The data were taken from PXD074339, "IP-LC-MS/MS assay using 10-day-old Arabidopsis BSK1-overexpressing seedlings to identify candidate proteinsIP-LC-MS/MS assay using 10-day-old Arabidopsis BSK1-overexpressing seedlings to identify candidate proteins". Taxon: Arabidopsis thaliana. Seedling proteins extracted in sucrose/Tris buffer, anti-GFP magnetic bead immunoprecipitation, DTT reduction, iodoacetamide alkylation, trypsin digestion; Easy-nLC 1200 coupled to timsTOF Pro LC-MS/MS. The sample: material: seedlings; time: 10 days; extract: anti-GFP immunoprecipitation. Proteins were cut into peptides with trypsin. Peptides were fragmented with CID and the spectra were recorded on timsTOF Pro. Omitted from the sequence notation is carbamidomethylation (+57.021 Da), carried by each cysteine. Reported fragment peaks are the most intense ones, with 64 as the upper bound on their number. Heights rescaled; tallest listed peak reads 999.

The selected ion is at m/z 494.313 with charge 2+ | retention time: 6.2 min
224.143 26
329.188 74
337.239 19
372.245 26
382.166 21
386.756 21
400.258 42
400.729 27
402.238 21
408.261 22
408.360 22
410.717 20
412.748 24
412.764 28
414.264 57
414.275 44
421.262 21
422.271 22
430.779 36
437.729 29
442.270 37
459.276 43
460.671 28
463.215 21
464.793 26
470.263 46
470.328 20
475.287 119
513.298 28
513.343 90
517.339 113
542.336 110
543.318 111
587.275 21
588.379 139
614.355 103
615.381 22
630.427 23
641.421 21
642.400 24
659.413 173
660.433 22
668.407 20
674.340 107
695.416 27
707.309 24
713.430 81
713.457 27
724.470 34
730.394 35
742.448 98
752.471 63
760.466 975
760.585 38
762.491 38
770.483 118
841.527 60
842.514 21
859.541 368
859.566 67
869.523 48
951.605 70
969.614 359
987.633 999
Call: KVTALKEAK, probability 0.99
Modified residues: none | Elemental formula: C44H82N12O13 | Theoretical neutral mass: 986.6124 Da | Share of listed intensity explained: 62% | Measured neutral mass: 986.611 Da | Order not shown by the fragments: K6-E7
Fragment assignments: y_4+ = 475.287; y_5+ = 588.379; y_6+ = 659.413; y_7+ = 760.466; y_8+ = 859.541; b_4+ = 400.258; b_5+ = 513.343; b_7+ = 770.483; b_8+ = 841.527; b_8++ = 421.262; y_3-H2O+ = 329.188; y_6-NH3+ = 642.400; y_7-H2O+ = 742.448; y_8-NH3+ = 842.514; b_7-H2O+ = 752.471; b_8-NH3++ = 412.748; prec+ = 987.633; int TALK = 414.275; int ALKE = 442.270